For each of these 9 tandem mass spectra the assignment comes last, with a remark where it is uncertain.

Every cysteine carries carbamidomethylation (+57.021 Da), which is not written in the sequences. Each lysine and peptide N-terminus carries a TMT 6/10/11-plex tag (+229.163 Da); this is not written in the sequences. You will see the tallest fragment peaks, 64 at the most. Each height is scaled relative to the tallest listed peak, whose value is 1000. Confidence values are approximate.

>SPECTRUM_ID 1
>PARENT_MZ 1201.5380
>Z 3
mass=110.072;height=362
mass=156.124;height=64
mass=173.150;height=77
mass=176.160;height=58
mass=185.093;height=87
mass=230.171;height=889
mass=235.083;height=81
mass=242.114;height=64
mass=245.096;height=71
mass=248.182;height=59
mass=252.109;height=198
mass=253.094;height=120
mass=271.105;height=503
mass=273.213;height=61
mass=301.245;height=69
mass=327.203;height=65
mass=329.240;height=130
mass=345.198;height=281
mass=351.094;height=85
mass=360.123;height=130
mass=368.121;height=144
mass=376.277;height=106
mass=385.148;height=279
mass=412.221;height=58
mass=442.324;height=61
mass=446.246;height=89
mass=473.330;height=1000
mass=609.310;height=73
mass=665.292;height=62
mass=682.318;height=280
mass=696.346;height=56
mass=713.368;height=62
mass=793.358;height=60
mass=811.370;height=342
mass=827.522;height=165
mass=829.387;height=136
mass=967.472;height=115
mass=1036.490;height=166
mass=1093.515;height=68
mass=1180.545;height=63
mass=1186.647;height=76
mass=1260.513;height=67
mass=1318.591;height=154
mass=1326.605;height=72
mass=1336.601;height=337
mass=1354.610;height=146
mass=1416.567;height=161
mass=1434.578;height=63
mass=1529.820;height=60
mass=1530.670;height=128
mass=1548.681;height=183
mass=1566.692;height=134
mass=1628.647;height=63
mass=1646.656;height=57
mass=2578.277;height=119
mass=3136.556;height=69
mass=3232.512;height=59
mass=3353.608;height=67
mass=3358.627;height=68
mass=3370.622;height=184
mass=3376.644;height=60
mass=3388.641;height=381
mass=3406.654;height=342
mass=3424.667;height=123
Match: DTYSDRS[+79.9663]GSSSPDS[+79.9663]EITELKFPSINHD (prob. 0.55) / DTYSDRSGS[+79.9663]SSPDS[+79.9663]EITELKFPSINHD (prob. 0.15) / DTYSDRS[+79.9663]GSSS[+79.9663]PDSEITELKFPSINHD (prob. 0.10) / DTYSDRSGSSS[+79.9663]PDS[+79.9663]EITELKFPSINHD (prob. 0.10) / something unlisted (prob. 0.10)
Localization is not certain.
Taxon: Homo sapiens
Assigned peaks, assuming the first:
110.072  immonium H
230.171  cleaved tag
253.094  y(2)-H2O
271.105  y(2)
345.198  b(1)
368.121  y(3)-NH3
385.148  y(3)
412.221  int. PSIN
446.246  b(2)
609.310  b(3)
665.292  y(6)-NH3
682.318  y(6)
696.346  b(4)
793.358  b(5)-H2O
811.370  b(5)
829.387  y(7)
967.472  b(6)
1036.490  b(7)-H3PO4
1093.515  b(8)-H3PO4
1180.545  b(9)-H3PO4
1186.647  y(8)
1260.513  b(9)-H2O
1354.610  b(11)-H3PO4
1434.578  b(11)-H2O
1529.820  y(11)
1566.692  b(13)-H3PO4
1646.656  b(13)-H2O

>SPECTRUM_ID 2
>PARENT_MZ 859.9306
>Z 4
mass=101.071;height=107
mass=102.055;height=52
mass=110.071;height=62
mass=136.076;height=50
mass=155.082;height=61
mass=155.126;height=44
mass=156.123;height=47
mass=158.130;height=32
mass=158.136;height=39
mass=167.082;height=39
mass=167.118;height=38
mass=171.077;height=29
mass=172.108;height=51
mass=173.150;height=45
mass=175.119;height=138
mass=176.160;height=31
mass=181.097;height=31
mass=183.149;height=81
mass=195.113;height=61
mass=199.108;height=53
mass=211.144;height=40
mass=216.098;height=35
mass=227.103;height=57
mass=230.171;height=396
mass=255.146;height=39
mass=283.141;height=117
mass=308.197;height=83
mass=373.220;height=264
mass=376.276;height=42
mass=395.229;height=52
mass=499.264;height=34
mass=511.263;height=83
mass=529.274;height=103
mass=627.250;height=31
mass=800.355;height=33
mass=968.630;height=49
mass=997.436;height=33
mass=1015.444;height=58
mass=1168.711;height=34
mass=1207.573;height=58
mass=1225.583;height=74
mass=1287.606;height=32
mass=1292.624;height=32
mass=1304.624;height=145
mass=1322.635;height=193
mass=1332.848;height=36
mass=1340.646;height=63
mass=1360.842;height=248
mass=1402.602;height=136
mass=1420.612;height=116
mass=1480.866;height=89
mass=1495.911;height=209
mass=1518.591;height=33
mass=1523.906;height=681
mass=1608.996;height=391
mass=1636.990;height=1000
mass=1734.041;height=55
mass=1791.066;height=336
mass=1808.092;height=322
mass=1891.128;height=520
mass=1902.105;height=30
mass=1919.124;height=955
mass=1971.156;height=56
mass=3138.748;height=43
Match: EKTGKEYIPGQPPLSQS[+79.9663]SDSS[+79.9663]PTR (prob. 0.25) / EKTGKEYIPGQPPLSQSS[+79.9663]DSS[+79.9663]PTR (prob. 0.25) / EKTGKEYIPGQPPLS[+79.9663]QSSDSS[+79.9663]PTR (prob. 0.15) / EKTGKEYIPGQPPLSQS[+79.9663]SDS[+79.9663]SPTR (prob. 0.10) / something unlisted (prob. 0.25)
Localization is not certain.
Assigned peaks, assuming the first:
101.071  immonium Q
102.055  immonium E
136.076  immonium Y
155.082  int. PG
167.118  int. PP-CO
175.119  y(1)
181.097  int. PT-H2O
183.149  int. IP-CO
195.113  int. PP
199.108  int. PT
211.144  int. IP
216.098  int. SQ
230.171  cleaved tag
283.141  int. PGQ
308.197  int. PPL
373.220  y(3)
395.229  int. PPLS
529.274  y(5)-H3PO4
627.250  y(5)
1332.848  a(6)
1360.842  b(6)
1420.612  y(13)-H3PO4
1495.911  a(7)
1518.591  y(13)
1523.906  b(7)
1608.996  a(8)
1636.990  b(8)
1734.041  b(9)
1791.066  b(10)
1891.128  a(11)
1902.105  b(11)-NH3
1919.124  b(11)

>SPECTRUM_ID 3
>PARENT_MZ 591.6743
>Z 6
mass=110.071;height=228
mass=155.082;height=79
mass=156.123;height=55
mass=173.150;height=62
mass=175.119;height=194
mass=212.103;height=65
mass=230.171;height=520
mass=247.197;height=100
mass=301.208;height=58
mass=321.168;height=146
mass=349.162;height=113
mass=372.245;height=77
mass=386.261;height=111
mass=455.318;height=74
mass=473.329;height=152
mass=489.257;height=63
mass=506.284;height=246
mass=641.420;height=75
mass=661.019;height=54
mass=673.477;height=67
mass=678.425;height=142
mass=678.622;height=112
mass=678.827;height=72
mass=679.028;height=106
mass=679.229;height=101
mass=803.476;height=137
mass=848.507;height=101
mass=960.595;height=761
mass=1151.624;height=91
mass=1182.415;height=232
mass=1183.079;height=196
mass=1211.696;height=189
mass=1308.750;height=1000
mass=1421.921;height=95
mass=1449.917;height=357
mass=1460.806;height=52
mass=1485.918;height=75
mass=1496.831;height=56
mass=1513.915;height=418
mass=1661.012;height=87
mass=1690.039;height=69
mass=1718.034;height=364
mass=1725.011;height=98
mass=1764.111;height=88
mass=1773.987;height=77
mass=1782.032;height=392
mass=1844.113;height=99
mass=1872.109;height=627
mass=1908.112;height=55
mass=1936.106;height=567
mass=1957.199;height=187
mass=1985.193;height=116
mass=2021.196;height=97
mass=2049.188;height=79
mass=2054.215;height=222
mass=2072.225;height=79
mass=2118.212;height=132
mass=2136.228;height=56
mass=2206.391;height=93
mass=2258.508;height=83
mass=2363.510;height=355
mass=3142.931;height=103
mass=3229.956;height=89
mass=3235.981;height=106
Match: GGKM[+15.9949]PGGPKPGGGPGLSTPGGHPKPPHR (prob. 0.90)
Chemical formula: C146[13C]16H262N42[15N]4O40S; Taxon: Homo sapiens
Assigned peaks:
110.071  immonium H
155.082  int. PG
175.119  y(1)
212.103  int. PGG
230.171  cleaved tag
349.162  int. PGGH
455.318  int. PK
489.257  y(4)-NH3
506.284  y(4)
673.477  a(3)
803.476  int. PGGHPK
848.507  b(4)
960.595  y(6)
1211.696  y(9)
1308.750  y(10)
1449.917  b(9)-CH4SO
1485.918  a(9)
1496.831  y(12)
1513.915  b(9)
1661.012  b(12)-CH4SO
1718.034  b(13)-CH4SO
1725.011  b(12)
1782.032  b(13)
1872.109  b(15)-CH4SO
1908.112  a(15)
1936.106  b(15)
1985.193  b(16)-CH4SO
2021.196  a(16)
2049.188  b(16)
2072.225  b(17)-CH4SO
2118.212  b(17)-H2O
2136.228  b(17)

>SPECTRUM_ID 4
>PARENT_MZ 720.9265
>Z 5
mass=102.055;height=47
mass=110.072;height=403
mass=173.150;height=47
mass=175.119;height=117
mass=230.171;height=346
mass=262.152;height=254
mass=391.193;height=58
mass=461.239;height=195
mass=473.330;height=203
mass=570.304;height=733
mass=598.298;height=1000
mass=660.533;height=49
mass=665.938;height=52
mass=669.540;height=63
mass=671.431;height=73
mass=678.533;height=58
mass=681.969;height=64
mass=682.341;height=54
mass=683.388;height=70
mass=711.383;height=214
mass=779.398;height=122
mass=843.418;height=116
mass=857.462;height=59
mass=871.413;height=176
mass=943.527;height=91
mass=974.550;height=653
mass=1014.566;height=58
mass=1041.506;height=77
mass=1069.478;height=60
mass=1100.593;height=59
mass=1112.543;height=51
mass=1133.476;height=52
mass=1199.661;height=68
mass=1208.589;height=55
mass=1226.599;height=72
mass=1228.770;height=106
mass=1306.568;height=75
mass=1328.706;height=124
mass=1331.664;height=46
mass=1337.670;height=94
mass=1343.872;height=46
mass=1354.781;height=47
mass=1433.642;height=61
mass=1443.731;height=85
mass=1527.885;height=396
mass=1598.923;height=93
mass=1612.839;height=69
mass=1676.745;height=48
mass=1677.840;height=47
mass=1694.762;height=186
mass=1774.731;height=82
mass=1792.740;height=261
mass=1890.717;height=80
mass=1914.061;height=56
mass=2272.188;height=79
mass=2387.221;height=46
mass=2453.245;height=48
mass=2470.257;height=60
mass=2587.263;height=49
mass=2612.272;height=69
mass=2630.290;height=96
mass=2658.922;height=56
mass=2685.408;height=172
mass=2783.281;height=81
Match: CAHLCM[+15.9949]DS[+79.9663]VKTSDDEVGS[+79.9663]PKEESR (prob. 0.40) / CAHLCM[+15.9949]DSVKTS[+79.9663]DDEVGS[+79.9663]PKEESR (prob. 0.40) / CAHLCM[+15.9949]DSVKT[+79.9663]SDDEVGS[+79.9663]PKEESR (prob. 0.20)
Localization is not certain.
Taxon: Homo sapiens
Assigned peaks, assuming the first:
102.055  immonium E
110.072  immonium H
175.119  y(1)
230.171  cleaved tag
262.152  y(2)
391.193  y(3)
461.239  b(2)
570.304  a(3)
598.298  b(3)
683.388  a(4)
711.383  b(4)
843.418  a(5)
871.413  b(5)
974.550  y(6)
1069.478  b(7)-CH4SO
1100.593  y(8)-H3PO4
1133.476  b(7)
1199.661  y(9)-H3PO4
1328.706  y(10)-H3PO4
1443.731  y(11)-H3PO4

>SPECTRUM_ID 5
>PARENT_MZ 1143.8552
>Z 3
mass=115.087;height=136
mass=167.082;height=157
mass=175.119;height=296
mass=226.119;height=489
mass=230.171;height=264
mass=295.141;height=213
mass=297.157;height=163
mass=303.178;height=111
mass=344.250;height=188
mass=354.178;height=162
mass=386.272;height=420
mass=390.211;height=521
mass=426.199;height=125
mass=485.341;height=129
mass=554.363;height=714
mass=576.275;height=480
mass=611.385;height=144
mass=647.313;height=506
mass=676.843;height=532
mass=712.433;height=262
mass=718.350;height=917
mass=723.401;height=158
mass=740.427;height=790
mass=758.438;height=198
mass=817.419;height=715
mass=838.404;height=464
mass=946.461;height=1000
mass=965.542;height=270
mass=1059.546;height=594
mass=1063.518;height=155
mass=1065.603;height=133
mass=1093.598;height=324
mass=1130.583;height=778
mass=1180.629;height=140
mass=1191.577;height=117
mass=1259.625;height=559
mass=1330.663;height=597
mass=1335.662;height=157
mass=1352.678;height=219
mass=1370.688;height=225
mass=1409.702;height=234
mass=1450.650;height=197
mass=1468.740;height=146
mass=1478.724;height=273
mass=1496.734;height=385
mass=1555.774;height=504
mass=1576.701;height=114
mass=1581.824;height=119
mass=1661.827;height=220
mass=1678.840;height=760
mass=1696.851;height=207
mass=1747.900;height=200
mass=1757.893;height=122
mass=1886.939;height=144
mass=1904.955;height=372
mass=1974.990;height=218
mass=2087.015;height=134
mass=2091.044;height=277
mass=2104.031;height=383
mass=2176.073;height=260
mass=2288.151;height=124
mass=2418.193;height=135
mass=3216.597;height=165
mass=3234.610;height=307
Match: RVS[+79.9663]GEPQQSGDGSLS[+79.9663]PQAEAIEVAAGESAGR (prob. 0.95)
Chemical formula: C131[13C]4H224N41[15N]O58P2; Taxon: Homo sapiens
Assigned peaks:
175.119  y(1)
226.119  int. PQ
230.171  cleaved tag
297.157  int. PQA
303.178  y(3)
354.178  int. PQQ
386.272  b(1)
390.211  y(4)
426.199  int. PQAE
485.341  b(2)
554.363  b(3)-H3PO4
576.275  y(6)
611.385  b(4)-H3PO4
647.313  y(7)
676.843  b(11)-H3PO4++
718.350  y(8)
740.427  b(5)-H3PO4
817.419  y(9)
838.404  b(5)
946.461  y(10)
965.542  b(7)-H3PO4
1059.546  y(11)
1063.518  b(7)
1093.598  b(8)-H3PO4
1130.583  y(12)
1180.629  b(9)-H3PO4
1191.577  b(8)
1259.625  y(13)
1330.663  y(14)
1352.678  b(11)-H3PO4
1409.702  b(12)-H3PO4
1450.650  b(11)
1496.734  b(13)-H3PO4
1555.774  y(16)
1576.701  b(13)-H2O

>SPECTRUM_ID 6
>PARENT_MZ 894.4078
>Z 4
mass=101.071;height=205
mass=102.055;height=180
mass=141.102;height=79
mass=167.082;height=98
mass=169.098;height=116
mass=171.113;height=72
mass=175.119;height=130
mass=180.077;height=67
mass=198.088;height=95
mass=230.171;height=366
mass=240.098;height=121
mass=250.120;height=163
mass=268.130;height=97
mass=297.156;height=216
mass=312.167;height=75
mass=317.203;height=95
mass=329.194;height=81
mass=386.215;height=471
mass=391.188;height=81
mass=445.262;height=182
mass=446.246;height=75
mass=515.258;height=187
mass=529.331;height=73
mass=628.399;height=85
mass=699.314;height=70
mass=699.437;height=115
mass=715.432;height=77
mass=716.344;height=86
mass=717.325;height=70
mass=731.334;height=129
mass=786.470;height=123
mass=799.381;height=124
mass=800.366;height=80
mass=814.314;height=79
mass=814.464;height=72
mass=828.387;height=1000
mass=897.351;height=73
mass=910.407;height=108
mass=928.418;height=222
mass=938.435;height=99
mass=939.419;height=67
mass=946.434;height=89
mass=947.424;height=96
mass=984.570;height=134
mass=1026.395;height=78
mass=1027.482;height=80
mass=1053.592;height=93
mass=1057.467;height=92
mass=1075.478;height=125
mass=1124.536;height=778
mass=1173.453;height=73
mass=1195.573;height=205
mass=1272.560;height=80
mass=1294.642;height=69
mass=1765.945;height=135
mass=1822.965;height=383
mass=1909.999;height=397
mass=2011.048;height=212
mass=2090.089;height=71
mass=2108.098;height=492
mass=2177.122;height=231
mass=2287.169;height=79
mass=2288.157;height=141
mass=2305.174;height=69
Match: SQS[+79.9663]SDTEQQS[+79.9663]PTSGGGKVAPAQPSEEGPGR (prob. 0.65) / SQSS[+79.9663]DTEQQS[+79.9663]PTSGGGKVAPAQPSEEGPGR (prob. 0.25)
Localization is not certain.
Taxon: Homo sapiens
Assigned peaks, assuming the first:
101.071  immonium Q
102.055  immonium E
141.102  int. AP-CO
169.098  int. AP
171.113  int. VA
175.119  y(1)
230.171  cleaved tag
297.156  int. PAQ
312.167  y(3)-NH3
317.203  b(1)
329.194  y(3)
386.215  y(4)
445.262  b(2)
515.258  y(5)
529.331  int. GGGK
716.344  b(5)-H3PO4
731.334  y(7)
814.314  b(5)
828.387  y(8)
897.351  b(6)-H2O
938.435  y(9)-H2O
939.419  y(9)-NH3
946.434  b(7)-H3PO4
1026.395  b(7)-H2O
1027.482  y(10)
1124.536  y(11)
1195.573  y(12)
1294.642  y(13)
1765.945  y(16)
1822.965  y(17)
1909.999  y(18)
2011.048  y(19)
2090.089  y(20)-H2O
2108.098  y(20)
2177.122  y(21)-H3PO4
2305.174  y(22)-H3PO4

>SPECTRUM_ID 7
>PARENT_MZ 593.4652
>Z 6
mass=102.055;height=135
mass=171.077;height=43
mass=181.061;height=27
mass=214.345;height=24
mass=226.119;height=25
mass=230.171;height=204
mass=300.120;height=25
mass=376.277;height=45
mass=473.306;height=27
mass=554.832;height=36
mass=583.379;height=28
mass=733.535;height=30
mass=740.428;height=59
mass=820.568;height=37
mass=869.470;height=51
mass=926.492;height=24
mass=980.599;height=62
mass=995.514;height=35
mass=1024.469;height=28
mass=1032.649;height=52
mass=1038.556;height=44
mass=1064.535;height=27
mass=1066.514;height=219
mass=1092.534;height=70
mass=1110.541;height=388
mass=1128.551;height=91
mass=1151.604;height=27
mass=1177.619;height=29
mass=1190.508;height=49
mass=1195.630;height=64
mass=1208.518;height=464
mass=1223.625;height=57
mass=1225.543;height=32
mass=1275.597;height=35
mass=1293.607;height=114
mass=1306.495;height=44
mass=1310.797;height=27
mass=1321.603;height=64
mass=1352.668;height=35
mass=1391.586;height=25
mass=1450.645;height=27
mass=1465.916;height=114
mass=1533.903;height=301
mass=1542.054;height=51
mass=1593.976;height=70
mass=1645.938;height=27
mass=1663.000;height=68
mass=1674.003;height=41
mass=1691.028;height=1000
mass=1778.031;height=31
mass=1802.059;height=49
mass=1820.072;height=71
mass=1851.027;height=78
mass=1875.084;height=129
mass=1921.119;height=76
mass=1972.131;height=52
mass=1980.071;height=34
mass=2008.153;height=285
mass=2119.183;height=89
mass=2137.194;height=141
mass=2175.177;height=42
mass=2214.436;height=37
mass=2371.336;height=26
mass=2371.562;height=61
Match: SRPTS[+79.9663]EGS[+79.9663]DIESTEPQKQCSKK (prob. 0.60) / SRPT[+79.9663]SEGS[+79.9663]DIESTEPQKQCSKK (prob. 0.30) / S[+79.9663]RPTSEGS[+79.9663]DIESTEPQKQCSKK (prob. 0.05)
Localization is not certain.
Taxon: Homo sapiens
Assigned peaks, assuming the first:
102.055  immonium E
226.119  int. PQ
230.171  cleaved tag
376.277  y(1)
473.306  b(2)
554.832  y(5)++
583.379  int. PQK
733.535  y(2)
740.428  b(5)-H3PO4
820.568  y(3)
869.470  b(6)-H3PO4
926.492  b(7)-H3PO4
980.599  y(4)
1024.469  b(7)
1208.518  b(9)-H3PO4
1306.495  b(9)
1321.603  b(10)-H3PO4
1450.645  b(11)-H3PO4
1465.916  y(6)
1593.976  y(7)
1674.003  y(8)-NH3
1691.028  y(8)
1802.059  y(9)-H2O
1820.072  y(9)
1921.119  y(10)
2008.153  y(11)
2119.183  y(12)-H2O
2137.194  y(12)

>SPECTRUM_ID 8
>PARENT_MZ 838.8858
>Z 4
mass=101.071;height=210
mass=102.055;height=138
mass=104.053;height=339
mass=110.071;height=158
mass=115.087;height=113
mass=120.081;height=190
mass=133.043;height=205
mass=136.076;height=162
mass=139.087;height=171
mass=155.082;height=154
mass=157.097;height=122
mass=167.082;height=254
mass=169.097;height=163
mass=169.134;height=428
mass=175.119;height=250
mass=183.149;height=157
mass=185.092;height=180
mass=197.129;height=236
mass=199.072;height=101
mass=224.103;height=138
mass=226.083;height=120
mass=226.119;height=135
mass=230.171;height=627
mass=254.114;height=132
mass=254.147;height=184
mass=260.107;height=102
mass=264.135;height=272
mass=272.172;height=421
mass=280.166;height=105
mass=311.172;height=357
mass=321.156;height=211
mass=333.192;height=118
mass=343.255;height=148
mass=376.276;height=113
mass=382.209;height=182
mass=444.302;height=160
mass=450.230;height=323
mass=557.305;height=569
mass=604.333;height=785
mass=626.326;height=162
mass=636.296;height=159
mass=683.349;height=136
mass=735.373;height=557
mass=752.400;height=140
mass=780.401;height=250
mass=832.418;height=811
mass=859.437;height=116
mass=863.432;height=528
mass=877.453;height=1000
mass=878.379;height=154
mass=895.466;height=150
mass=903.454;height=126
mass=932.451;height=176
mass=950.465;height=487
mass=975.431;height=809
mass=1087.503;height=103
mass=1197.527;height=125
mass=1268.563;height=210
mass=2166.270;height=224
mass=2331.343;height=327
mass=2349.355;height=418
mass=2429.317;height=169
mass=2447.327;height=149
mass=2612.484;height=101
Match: LTCMQSCSAPVNAGPSSLASEPPGS[+79.9663]PSTPR (prob. 0.98)
Chemical formula: C132[13C]4H224N38[15N]O51PS3; Taxon: Homo sapiens
Assigned peaks:
101.071  immonium Q
102.055  immonium E
104.053  immonium M
133.043  immonium C(cam)
155.082  int. GP
157.097  int. PS-CO
167.082  int. PS-H2O
169.097  int. AP
169.134  int. PV-CO
175.119  y(1)
185.092  int. PS
197.129  int. PV
226.119  int. AGP
230.171  cleaved tag
260.107  int. MQ
272.172  y(2)
311.172  int. PVN
343.255  b(1)
382.209  int. APVN
444.302  b(2)
557.305  y(5)
604.333  b(3)
626.326  y(6)-H3PO4
683.349  y(7)-H3PO4
735.373  b(4)
780.401  y(8)-H3PO4
863.432  b(5)
877.453  y(9)-H3PO4
878.379  y(8)
932.451  b(6)-H2O
950.465  b(6)
975.431  y(9)
1197.527  b(8)
1268.563  b(9)

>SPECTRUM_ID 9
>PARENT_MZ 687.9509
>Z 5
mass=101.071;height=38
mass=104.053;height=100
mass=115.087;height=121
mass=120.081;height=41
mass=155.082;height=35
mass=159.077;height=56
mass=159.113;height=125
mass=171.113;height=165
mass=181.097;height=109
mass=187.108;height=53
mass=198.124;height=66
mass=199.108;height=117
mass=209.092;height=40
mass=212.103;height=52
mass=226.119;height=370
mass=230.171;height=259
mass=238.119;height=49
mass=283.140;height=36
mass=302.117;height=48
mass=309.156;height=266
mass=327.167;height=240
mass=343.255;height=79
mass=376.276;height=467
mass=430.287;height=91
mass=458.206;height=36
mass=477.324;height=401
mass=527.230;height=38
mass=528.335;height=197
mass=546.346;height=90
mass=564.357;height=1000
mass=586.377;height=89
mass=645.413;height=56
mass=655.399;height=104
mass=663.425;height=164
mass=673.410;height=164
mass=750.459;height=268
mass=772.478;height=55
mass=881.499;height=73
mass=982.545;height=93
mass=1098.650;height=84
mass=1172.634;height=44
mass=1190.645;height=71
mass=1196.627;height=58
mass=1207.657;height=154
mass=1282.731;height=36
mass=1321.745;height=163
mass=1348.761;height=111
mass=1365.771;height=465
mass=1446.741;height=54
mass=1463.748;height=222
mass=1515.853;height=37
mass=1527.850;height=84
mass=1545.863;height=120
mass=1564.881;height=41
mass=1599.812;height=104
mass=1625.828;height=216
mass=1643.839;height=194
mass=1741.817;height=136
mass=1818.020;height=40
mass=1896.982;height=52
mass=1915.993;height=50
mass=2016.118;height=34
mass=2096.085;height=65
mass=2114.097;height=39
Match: LSVGSVT[+79.9663]SRPST[+79.9663]PTLGTPTPQTMSVSTK (prob. 0.35) / LSVGSVTS[+79.9663]RPST[+79.9663]PTLGTPTPQTMSVSTK (prob. 0.25) / LSVGSVT[+79.9663]SRPSTPTLGT[+79.9663]PTPQTMSVSTK (prob. 0.05) / LSVGSVTS[+79.9663]RPSTPTLGT[+79.9663]PTPQTMSVSTK (prob. 0.05) / something unlisted (prob. 0.30)
Localization is not certain.
Assigned peaks, assuming the first:
101.071  immonium Q
104.053  immonium M
159.077  int. GT
159.113  int. SV-CO
171.113  int. LG
181.097  int. PT-H2O
187.108  int. SV
198.124  int. PQ-CO
199.108  int. PT
226.119  int. PQ
230.171  cleaved tag
309.156  int. TPQ-H2O
327.167  int. TPQ
343.255  b(1)
376.276  y(1)
430.287  b(2)
458.206  int. PQTM
477.324  y(2)
546.346  y(3)-H2O
564.357  y(3)
586.377  b(4)
645.413  y(4)-H2O
655.399  b(5)-H2O
663.425  y(4)
673.410  b(5)
750.459  y(5)
772.478  b(6)
881.499  y(6)
982.545  y(7)
1098.650  b(9)-H3PO4
1196.627  b(9)
1207.657  y(9)
1282.731  b(11)-H3PO4
1463.748  b(12)-H3PO4
1741.817  b(14)-H2O

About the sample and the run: The sample was taken from Homo sapiens. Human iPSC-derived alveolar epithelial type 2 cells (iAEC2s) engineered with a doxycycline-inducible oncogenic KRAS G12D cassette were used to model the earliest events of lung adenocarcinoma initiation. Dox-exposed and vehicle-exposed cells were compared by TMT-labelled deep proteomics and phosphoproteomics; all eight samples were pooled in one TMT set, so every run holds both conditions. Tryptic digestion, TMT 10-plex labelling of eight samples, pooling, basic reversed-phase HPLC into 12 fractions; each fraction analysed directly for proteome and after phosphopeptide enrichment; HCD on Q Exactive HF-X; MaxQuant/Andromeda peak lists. Enzyme: trypsin. The mass spectrometer used for acquisition was Q Exactive HF-X. Fragment m/z values are singly charged equivalents where a charge could be assigned, and as recorded otherwise.